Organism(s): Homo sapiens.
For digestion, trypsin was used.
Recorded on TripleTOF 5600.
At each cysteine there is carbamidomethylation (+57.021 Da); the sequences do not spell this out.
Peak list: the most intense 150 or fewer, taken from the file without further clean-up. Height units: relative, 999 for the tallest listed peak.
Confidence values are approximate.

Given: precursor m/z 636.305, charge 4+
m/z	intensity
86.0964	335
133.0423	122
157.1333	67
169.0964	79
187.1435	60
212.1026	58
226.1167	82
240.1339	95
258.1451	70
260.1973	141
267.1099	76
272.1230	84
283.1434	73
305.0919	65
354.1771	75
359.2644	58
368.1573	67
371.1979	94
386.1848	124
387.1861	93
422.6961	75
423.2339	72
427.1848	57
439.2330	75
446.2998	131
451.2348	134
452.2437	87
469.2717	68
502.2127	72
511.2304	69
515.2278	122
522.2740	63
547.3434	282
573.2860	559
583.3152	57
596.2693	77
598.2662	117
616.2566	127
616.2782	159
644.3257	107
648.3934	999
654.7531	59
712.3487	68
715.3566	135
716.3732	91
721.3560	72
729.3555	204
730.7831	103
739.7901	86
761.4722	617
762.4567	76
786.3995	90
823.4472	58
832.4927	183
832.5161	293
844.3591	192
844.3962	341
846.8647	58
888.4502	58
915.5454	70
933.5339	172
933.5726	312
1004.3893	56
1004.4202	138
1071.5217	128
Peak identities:
y6	648.3934
y7	761.4722
b7	844.3962
imm(L/I)	86.0964
y9	933.5726
y8	832.5161
y5	547.3434
b6	729.3555
b5	616.2782
y2	260.1973
b8	1004.4202
y4	446.2998
b3	386.1848
b4	515.2278
imm(C(cam))	133.0423
b5-H2O	598.2662
b13-H2O(2+)	739.7901
int. HE	267.1099
b7(2+)	422.6961
y9-H2O	915.5454
int. HET	368.1573
int. CGS	305.0919
b11(2+)	654.7531
y3	359.2644
b15-H2O(2+)	846.8647
Match: TFHETLDCCGSSTLTALTTSVLK [secure]
Mods: only the fixed ones | Calculated mass: 2541.2091 Da | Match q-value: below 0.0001 | Organism: Homo sapiens